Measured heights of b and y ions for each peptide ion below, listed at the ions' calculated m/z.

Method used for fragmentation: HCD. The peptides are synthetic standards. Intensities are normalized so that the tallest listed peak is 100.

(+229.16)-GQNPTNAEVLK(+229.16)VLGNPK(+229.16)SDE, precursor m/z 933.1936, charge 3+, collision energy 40
148.060:1.0 (y1)
287.192:44.0 (b1)
415.250:61.0 (b2)
529.293:100.0 (b3)
707.377:6.0 (y4)
727.394:11.0 (b5)
772.956:4.0 (y10(2+))
804.430:62.0 (y5)
805.967:35.0 (b11(2+))
829.498:5.0 (y11(2+))
841.437:19.0 (b6)
855.501:12.0 (b12(2+))
879.032:3.0 (y12(2+))
912.043:5.0 (b13(2+))
912.474:13.0 (b7)
918.473:8.0 (y6)
940.554:5.0 (b14(2+))
943.554:2.0 (y13(2+))
975.494:25.0 (y7)
979.072:1.0 (y14(2+))
997.575:7.0 (b15(2+))
1041.516:27.0 (b8)
1088.578:17.0 (y8)
1135.144:3.0 (y17(2+))
1140.585:13.0 (b9)
1187.647:9.0 (y9)
1253.669:8.0 (b10)

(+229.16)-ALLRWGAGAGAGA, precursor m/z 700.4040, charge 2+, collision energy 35
147.076:64.0 (y2)
218.114:17.0 (y3)
275.135:19.0 (y4)
301.207:74.0 (b1)
346.172:11.0 (y5)
414.291:39.0 (b2)
527.375:23.0 (b3)
527.822:20.0 (b8(2+))
563.340:33.0 (b9(2+))
591.851:100.0 (b10(2+))
627.369:97.0 (b11(2+))
655.880:76.0 (b12(2+))
717.331:10.0 (y9)
873.433:11.0 (y10)
986.517:37.0 (y11)
1054.636:11.0 (b8)
1099.601:51.0 (y12)
1125.673:13.0 (b9)
1182.694:13.0 (b10)

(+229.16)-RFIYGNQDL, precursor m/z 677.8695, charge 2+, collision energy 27
132.102:1.0 (y1)
247.129:4.0 (y2)
375.187:2.0 (y3)
386.271:2.0 (b1)
405.247:2.0 (b4(2+))
490.779:4.0 (b6(2+))
554.809:15.0 (b7(2+))
612.322:100.0 (b8(2+))
646.424:4.0 (b3)
709.315:3.0 (y6)
809.487:3.0 (b4)
866.509:1.0 (b5)
980.552:3.0 (b6)
1108.610:1.0 (b7)

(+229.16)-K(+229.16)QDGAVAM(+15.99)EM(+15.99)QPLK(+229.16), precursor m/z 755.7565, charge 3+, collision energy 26
293.710:5.0 (y3(2+))
376.276:23.0 (y1)
415.760:54.0 (b3(2+))
479.790:9.0 (b5(2+))
489.360:4.0 (y2)
529.324:19.0 (b6(2+))
564.843:26.0 (b7(2+))
586.413:100.0 (y3)
604.814:8.0 (y8(2+))
638.360:23.0 (b8(2+))
702.881:26.0 (b9(2+))
714.471:14.0 (y4)
776.399:27.0 (b10(2+))
840.428:66.0 (b11(2+))
861.507:10.0 (y5)
945.497:5.0 (b13(2+))
990.549:8.0 (y6)
1057.641:12.0 (b6)
1128.678:9.0 (b7)
1137.585:5.0 (y7)
1435.749:7.0 (y11)

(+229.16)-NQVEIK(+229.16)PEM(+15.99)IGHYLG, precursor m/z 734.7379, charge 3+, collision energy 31
189.123:3.0 (y2)
344.213:3.0 (b1)
352.187:6.0 (y3)
472.272:5.0 (b2)
489.246:7.0 (y4)
546.267:4.0 (y5)
571.340:5.0 (b3)
585.866:100.0 (b6(2+))
634.392:1.0 (b7(2+))
659.351:2.0 (y6)
698.914:19.0 (b8(2+))
700.383:21.0 (b4)
751.916:2.0 (y11(2+))
772.431:21.0 (b9(2+))
813.467:4.0 (b5)
828.973:25.0 (b10(2+))
857.484:56.0 (b11(2+))
926.014:13.0 (b12(2+))
930.000:1.0 (y14(2+))
1032.482:3.0 (y9)
1170.725:1.0 (b6)

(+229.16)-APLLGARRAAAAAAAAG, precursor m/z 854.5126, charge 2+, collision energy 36
147.076:5.0 (y2)
218.114:2.0 (y3)
301.207:100.0 (b1)
398.260:5.0 (b2)
511.344:14.0 (b3)
532.848:8.0 (b8(2+))
568.367:3.0 (b9(2+))
599.344:2.0 (y14(2+))
603.885:6.0 (b10(2+))
624.428:13.0 (b4)
639.404:6.0 (b11(2+))
674.922:8.0 (b12(2+))
681.450:4.0 (b5)
704.413:34.0 (y16(2+))
710.441:17.0 (b13(2+))
745.959:17.0 (b14(2+))
752.487:5.0 (b6)
781.478:21.0 (b15(2+))
800.437:11.0 (y10)
816.997:13.0 (b16(2+))
908.588:3.0 (b7)
1084.597:5.0 (y13)
1407.818:20.0 (y16)

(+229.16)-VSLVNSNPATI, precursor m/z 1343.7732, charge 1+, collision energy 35
233.150:8.0 (y2)
329.239:55.0 (b1)
401.239:11.0 (y4)
416.271:89.0 (b2)
529.355:100.0 (b3)
628.423:59.0 (b4)
742.466:40.0 (b5)
829.498:25.0 (b6)
943.541:19.0 (b7)

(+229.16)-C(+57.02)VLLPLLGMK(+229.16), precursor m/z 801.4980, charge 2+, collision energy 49
376.276:23.0 (y1)
390.201:100.0 (b1)
489.269:71.0 (b2)
507.316:6.0 (y2)
564.338:20.0 (y3)
602.353:47.0 (b3)
677.422:9.0 (y4)
715.437:15.0 (b4)
790.506:3.0 (y5)
812.490:1.0 (b5)
887.559:8.0 (y6)
925.574:1.0 (b6)
1000.643:1.0 (y7)

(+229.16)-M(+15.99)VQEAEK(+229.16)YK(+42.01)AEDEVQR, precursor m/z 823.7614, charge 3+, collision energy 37
175.119:63.0 (y1)
303.178:9.0 (y2)
377.206:16.0 (b1)
402.246:33.0 (y3)
476.274:5.0 (b2)
531.289:100.0 (y4)
645.860:5.0 (b7(2+))
646.315:27.0 (y5)
727.392:4.0 (b8(2+))
733.375:5.0 (b4)
768.915:23.0 (y10(2+))
775.358:12.0 (y6)
812.444:5.0 (b9(2+))
833.436:5.0 (y11(2+))
846.395:28.0 (y7)
868.954:25.0 (y12(2+))
912.484:3.0 (b11(2+))
933.455:9.0 (b6)
969.998:7.0 (b12(2+))
997.505:16.0 (y14(2+))
1016.501:21.0 (y8)
1034.519:6.0 (b13(2+))
1047.039:20.0 (y15(2+))
1179.564:20.0 (y9)

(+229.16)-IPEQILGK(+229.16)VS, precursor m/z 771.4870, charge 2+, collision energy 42
343.254:100.0 (b1)
440.307:2.0 (b2)
562.376:10.0 (y3)
569.350:9.0 (b3)
619.398:41.0 (y4)
669.431:9.0 (b8(2+))
697.408:13.0 (b4)
718.966:1.0 (b9(2+))
732.482:28.0 (y5)
810.492:8.0 (b5)
845.566:9.0 (y6)
923.576:4.0 (b6)
973.624:5.0 (y7)
980.598:2.0 (b7)
1102.667:2.0 (y8)
1199.720:29.0 (y9)

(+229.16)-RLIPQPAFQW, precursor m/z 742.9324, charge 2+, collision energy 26
205.097:4.0 (y1)
333.156:9.0 (y2)
386.271:2.0 (b1)
419.279:4.0 (b5(2+))
467.805:4.0 (b6(2+))
480.224:4.0 (y3)
499.355:3.0 (b2)
503.324:20.0 (b7(2+))
576.858:28.0 (b8(2+))
612.439:27.0 (b3)
640.887:100.0 (b9(2+))
648.314:26.0 (y5)
837.551:35.0 (b5)
873.425:23.0 (y7)
986.509:2.0 (y8)
1005.641:20.0 (b7)
1152.709:30.0 (b8)
1280.768:10.0 (b9)

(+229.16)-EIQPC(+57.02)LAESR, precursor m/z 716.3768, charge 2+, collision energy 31
175.119:25.0 (y1)
262.151:94.0 (y2)
359.213:61.0 (b1)
462.231:4.0 (y4)
472.297:38.0 (b2)
575.315:3.0 (y5)
600.355:100.0 (b3)
832.398:77.0 (y7)
857.439:18.0 (b5)
960.457:32.0 (y8)
970.523:21.0 (b6)
1041.560:19.0 (b7)
1073.541:51.0 (y9)
1170.603:58.0 (b8)
1257.635:11.0 (b9)